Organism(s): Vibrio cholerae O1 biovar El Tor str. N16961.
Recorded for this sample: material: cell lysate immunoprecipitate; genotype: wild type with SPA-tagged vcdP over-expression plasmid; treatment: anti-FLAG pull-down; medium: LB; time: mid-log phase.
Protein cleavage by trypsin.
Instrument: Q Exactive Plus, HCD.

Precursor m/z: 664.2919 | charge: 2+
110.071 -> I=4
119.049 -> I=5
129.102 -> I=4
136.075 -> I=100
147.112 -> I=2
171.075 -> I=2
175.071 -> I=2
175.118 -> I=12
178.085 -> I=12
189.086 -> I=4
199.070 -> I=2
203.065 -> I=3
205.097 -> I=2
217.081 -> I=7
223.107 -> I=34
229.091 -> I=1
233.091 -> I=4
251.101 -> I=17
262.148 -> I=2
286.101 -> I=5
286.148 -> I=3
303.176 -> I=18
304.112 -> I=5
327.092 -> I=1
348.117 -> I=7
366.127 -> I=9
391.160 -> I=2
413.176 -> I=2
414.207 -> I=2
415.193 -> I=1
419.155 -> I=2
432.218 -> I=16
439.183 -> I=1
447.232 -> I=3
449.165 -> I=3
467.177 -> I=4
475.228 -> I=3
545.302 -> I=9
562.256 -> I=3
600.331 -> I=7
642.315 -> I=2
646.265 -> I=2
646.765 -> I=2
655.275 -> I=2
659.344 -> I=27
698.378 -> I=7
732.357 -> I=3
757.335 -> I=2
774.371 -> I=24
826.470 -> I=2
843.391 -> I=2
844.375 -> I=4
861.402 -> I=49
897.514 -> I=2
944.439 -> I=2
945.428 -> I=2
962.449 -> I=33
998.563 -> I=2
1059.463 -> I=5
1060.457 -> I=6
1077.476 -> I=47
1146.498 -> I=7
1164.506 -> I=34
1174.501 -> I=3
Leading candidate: YSDTSDNLEQR (confidence 0.99)
Modified residues: none
Formula: C53H82N16O24
Calculated monoisotopic mass: 1326.5688 Da
Share of listed intensity explained: 86%
Bonds covered: 10 of 10
Organism: Vibrio cholerae
Measured neutral mass: 1326.569 Da
Fragment assignments: 136.075 -> imm Y, 171.075 -> int TS-H2O, 175.071 -> int SD-CO, 175.118 -> y1, 189.086 -> int TS, 199.070 -> int DT-H2O, 203.065 -> int SD, 217.081 -> int DT, 223.107 -> a2, 233.091 -> b2-H2O, 251.101 -> b2, 286.101 -> int SDT-H2O, 286.148 -> y2-NH3, 303.176 -> y2, 304.112 -> int SDT, 348.117 -> b3-H2O, 366.127 -> b3, 414.207 -> y3-H2O, 415.193 -> y3-NH3, 432.218 -> y3, 439.183 -> a4, 449.165 -> b4-H2O, 467.177 -> b4, 545.302 -> y4, 642.315 -> y5-NH3, 659.344 -> y5, 774.371 -> y6, 843.391 -> y7-H2O, 844.375 -> y7-NH3, 861.402 -> y7, 944.439 -> y8-H2O, 945.428 -> y8-NH3, 962.449 -> y8, 1059.463 -> y9-H2O, 1060.457 -> y9-NH3, 1077.476 -> y9, 1146.498 -> y10-H2O, 1164.506 -> y10